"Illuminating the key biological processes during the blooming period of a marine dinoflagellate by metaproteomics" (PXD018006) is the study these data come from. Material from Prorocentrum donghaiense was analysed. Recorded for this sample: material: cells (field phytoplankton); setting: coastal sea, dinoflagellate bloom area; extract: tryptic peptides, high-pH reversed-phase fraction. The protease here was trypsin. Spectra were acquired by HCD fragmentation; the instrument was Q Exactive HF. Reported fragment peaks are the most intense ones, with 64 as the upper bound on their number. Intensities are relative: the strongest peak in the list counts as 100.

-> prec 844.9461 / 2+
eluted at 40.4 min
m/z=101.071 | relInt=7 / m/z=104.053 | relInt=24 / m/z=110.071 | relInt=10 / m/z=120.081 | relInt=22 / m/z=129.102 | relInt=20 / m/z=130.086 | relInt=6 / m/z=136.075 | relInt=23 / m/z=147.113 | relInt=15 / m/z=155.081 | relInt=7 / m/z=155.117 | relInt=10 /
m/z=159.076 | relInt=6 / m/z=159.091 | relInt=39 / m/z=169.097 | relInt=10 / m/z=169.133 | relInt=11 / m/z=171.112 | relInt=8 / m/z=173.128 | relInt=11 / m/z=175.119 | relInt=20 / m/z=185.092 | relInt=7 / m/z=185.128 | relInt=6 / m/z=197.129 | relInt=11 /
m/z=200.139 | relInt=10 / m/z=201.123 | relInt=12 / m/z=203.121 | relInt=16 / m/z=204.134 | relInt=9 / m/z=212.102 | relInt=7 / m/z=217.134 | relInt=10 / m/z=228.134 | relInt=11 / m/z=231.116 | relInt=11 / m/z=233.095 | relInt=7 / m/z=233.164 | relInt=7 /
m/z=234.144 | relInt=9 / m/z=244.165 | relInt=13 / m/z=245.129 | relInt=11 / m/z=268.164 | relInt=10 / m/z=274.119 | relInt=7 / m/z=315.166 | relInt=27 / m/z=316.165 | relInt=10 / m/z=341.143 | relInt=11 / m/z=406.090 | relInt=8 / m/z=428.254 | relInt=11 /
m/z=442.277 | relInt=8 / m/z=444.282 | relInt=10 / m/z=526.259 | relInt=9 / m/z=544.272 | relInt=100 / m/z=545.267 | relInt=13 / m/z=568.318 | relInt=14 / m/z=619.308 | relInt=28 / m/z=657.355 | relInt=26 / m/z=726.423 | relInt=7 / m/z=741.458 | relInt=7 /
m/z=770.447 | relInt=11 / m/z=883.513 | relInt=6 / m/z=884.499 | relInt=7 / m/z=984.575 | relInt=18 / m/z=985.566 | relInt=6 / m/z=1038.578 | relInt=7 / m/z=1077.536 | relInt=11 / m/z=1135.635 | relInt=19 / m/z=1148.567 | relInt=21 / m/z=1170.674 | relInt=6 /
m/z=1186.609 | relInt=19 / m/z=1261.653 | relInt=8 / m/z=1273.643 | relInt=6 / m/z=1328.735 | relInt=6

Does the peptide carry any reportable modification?
No modification to report.

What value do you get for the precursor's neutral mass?
That works out to 1687.878 Da: (m/z − 1.00728) × 2.

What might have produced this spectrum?
AGMTGTSVTLLLPNEGK (99%)

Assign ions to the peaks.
[(544.272, "y5"), (315.166, "y3-H2O"), (657.355, "y6"), (104.053, "imm M"), (129.102, "y1-H2O"), (984.575, "y9"), (147.113, "y1"), (770.447, "y7"), (341.143, "PNE internal"), (204.134, "y2"), (526.259, "y5-H2O"), (101.071, "a2"), (130.086, "y1-NH3"), (1170.674, "y11"), (1328.735, "y13"), (883.513, "y8")]

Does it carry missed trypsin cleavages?
There are none.

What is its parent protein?
RNA helicase (PCOR1329_LOCUS23537, A0ABN9RTA6, Prorocentrum cordatum), residues 452 to 468.

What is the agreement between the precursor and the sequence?
m/z calculated: 844.9480. Resulting error: -2.3 ppm.

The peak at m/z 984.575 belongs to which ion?
The peak at m/z 984.575 is y9: the last 9 residues (TLLLPNEGK), charge 1+.